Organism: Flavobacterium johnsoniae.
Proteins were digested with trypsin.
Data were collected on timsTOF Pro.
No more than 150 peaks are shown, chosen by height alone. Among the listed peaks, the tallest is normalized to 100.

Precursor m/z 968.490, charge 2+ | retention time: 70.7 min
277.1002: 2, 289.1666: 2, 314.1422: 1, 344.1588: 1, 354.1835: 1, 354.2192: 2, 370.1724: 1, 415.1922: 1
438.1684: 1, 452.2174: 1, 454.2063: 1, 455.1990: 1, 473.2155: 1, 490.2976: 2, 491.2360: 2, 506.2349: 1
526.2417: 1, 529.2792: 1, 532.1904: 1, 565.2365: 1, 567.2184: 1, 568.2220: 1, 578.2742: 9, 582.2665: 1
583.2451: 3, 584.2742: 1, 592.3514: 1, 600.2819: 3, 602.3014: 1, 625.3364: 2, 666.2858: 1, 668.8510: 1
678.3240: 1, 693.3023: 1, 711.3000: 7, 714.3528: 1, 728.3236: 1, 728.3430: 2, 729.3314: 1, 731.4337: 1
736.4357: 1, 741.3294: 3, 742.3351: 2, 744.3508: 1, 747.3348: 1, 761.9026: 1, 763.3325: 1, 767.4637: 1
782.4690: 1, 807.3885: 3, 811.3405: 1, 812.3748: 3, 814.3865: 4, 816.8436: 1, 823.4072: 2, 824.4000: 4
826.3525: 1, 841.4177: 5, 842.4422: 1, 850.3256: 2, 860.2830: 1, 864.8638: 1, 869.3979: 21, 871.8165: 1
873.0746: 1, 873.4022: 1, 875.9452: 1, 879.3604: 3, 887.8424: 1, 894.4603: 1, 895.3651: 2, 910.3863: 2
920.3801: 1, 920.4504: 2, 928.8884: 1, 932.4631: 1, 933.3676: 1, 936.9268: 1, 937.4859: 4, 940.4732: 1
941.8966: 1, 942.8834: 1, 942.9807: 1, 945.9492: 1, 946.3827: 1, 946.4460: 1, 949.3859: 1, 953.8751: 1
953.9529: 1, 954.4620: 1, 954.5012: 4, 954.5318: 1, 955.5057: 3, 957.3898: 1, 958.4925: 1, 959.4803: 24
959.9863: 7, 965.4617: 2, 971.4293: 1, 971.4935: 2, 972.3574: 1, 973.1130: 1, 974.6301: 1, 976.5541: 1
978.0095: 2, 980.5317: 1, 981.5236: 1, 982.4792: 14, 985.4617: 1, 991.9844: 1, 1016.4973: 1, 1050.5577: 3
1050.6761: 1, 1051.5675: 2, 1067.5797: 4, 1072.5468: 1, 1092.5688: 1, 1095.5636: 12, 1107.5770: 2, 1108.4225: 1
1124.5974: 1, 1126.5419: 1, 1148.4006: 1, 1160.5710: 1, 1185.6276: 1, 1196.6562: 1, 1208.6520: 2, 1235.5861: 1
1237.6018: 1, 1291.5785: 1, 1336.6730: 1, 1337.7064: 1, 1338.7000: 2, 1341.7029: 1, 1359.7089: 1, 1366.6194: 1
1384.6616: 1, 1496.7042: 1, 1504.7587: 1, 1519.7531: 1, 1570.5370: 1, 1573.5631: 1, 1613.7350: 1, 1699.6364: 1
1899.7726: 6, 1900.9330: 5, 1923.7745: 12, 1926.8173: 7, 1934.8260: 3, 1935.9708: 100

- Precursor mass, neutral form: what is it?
  Computed: 1934.965 Da. Method: (m/z − 1.00728) × 2.

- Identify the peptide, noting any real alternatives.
  QGQTGQQLLLGAYSAMNR
Match confidence: near certain

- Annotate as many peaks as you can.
  1935.9708	prec
959.4803	prec-H2O++
869.3979	y8
982.4792	y9
1095.5636	y10
578.2742	y5
959.9863	prec-H2O++ 13C
711.3000	b7-NH3
841.4177	b8
954.5012	b9
1067.5797	b10
824.4000	b8-NH3
937.4859	b9-NH3
600.2819	b6
1050.5577	b10-NH3
955.5057	b9 13C
812.3748	y7
741.3294	y6
583.2451	b6-NH3
823.4072	b8-H2O
742.3351	y6 13C
1051.5675	b10-NH3 13C
491.2360	y4
289.1666	y2
1107.5770	b11-NH3
965.4617	y9-NH3
1208.6520	y11
314.1422	b3
344.1588	int. GQTG
728.3236	b7
875.9452	y16++
454.2063	b5-H2O
668.8510	y12++
415.1922	b4
582.2665	b6-H2O
1341.7029	b13-NH3
1124.5974	b11
1504.7587	y14-NH3